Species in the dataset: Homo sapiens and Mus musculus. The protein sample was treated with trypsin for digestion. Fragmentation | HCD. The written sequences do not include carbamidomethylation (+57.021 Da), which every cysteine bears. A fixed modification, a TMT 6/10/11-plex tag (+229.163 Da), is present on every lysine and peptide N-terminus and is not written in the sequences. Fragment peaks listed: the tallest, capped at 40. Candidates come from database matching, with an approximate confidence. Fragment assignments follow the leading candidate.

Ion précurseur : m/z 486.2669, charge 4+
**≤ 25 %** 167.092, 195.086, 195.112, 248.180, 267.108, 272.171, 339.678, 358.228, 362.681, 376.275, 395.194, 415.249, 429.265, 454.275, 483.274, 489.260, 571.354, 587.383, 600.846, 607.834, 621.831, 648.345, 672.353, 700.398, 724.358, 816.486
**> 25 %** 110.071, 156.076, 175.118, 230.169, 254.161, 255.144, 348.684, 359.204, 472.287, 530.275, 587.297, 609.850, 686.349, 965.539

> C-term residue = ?
R, that is, arginine.

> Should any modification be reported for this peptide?
No.

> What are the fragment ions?
110.071 → immonium H
167.092 → internal-GH-CO
175.118 → y1
195.086 → internal-GH
195.112 → internal-PP
230.169 → intact tag
254.161 → y2-H2O
255.144 → y2-NH3
272.171 → y2
358.228 → b1
359.204 → y3
362.681 → b5^2
395.194 → internal-PPAE
415.249 → b2
454.275 → y4-H2O
472.287 → y4
483.274 → y9^2
489.260 → b7^2
530.275 → b3
571.354 → y5
587.297 → b4
600.846 → y11-H2O^2
609.850 → y11^2
621.831 → b10^2
648.345 → internal-PRPPAE
686.349 → b11^2
700.398 → y6
724.358 → b5
965.539 → y9

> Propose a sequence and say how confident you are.
QGDGHPRPPAEVLSPR
Confidence in the match: high, 99%

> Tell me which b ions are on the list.
b1, b2, b3, b4, b5, b7, b10 and b11.

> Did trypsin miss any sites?
Count: 0.

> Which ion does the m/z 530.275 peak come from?
The peak at m/z 530.275 comes from b3, that is, the first 3 residues (QGD), charge 1+.